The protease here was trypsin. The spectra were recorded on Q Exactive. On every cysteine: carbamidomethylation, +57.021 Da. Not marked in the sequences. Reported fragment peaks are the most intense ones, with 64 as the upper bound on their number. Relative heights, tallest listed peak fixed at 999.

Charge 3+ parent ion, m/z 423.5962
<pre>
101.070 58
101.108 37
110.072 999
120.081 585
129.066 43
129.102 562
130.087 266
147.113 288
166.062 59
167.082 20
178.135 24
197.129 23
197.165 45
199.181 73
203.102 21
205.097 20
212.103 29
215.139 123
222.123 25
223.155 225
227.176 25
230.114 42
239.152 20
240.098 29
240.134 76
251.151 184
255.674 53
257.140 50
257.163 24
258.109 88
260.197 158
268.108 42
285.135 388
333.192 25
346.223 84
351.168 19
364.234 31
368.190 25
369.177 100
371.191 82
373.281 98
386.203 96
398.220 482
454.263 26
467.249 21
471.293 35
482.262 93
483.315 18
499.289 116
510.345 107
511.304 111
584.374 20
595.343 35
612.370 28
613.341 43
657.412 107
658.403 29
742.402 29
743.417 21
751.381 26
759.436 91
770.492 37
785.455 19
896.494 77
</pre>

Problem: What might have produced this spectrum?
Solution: KQEIIFHILK, confident

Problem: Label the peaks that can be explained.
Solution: {"y(1)": 147.113, "y(2)": 260.197, "y(3)": 373.281, "y(4)": 510.345, "y(4) 2+": 255.674, "y(5)": 657.412, "y(6)": 770.492, "b(2)": 257.163, "b(3)": 386.203, "b(4)": 499.289, "b(5)": 612.370, "b(6)": 759.436, "b(7)": 896.494, "y(1)-H2O": 129.102, "y(1)-NH3": 130.087, "b(2)-H2O": 239.152, "b(2)-NH3": 240.134, "b(3)-H2O": 368.190, "b(3)-NH3": 369.177, "b(4)-NH3": 482.262, "b(5)-NH3": 595.343, "b(6)-NH3": 742.402, "a(1)": 101.108, "a(4)": 471.293, "a(5)": 584.374, "internal II-CO": 199.181, "internal HI-CO": 223.155, "internal II": 227.176, "internal QE-CO": 230.114, "internal QE-H2O": 240.098, "internal HI": 251.151, "internal FH-CO": 257.140, "internal QE": 258.109, "internal FH": 285.135, "internal HIL": 364.234, "internal QEI": 371.191, "internal IFH": 398.220, "internal IIFH": 511.304, "imm. Q": 101.070, "imm. H": 110.072, "imm. F": 120.081}